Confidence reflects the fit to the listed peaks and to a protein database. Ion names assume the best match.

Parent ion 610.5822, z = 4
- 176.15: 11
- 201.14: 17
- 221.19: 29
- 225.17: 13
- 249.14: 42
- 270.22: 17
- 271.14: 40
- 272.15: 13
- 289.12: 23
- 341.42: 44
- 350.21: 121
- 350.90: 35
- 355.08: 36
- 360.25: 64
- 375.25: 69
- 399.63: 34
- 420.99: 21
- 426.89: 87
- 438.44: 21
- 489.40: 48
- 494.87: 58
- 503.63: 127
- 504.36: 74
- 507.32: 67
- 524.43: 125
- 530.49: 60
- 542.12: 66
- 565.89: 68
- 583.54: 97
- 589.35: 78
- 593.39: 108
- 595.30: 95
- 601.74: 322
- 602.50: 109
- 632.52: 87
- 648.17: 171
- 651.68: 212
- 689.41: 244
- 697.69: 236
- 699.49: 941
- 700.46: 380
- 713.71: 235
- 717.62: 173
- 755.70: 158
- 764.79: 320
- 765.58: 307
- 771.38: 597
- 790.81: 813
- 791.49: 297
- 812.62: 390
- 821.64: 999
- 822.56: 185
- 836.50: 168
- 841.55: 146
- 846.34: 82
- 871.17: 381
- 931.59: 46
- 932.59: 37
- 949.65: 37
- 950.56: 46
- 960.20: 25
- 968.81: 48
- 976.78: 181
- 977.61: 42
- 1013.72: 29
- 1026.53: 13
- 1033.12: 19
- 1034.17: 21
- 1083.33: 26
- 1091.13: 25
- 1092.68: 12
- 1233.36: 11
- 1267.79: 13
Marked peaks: 1013.72 y(9), 507.32 y(9)(2+), 717.62 y(13)(2+), 524.43 y(14)(3+) +H, 976.78 y(18)(2+), 651.68 y(18)(3+), 771.38 y(21)(3+) +MDL, 632.52 b(12)(2+), 764.79 b(14)(2+) +YT, 821.64 b(15)(2+) +N, 755.70 b(14)-H2O(2+), 812.62 b(15)-H2O(2+), 960.20 b(18)-H2O(2+), 841.55 a(8), 350.21 b(6)(2+) or y(6)(2+), 503.63 y(4) or b(9)(2+), 595.30 b(11)-H2O(2+) or b(11)-NH3(2+), 689.41 y(19)(3+) or b(19)(3+), 699.49 y(6) or b(6), 871.17 y(16)(2+) or b(16)(2+)
Rank 1: KMDLPNGIHSLGYTNVPVKLDK (0.99)
PTMs: none
Chemical formula: C109H179N29O32S
Calculated mass: 2438.2992 Da
Error: +0.2 ppm
Matched intensity: 52%
Cleavages seen: 8 of 21
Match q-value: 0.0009
Species: Staphylococcus aureus
Observed mass: 2438.300 Da
Residues the ladder does not order: M2-L4, P5-I8, S10-G12, V16-K22

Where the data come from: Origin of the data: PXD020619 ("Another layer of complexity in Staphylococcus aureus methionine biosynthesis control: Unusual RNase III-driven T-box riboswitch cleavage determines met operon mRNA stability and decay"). Organism of origin: Staphylococcus aureus subsp. aureus str. Newman. The proteins were cleaved with trypsin. Fragments were measured at unit resolution, so match them within 0.5 m/z.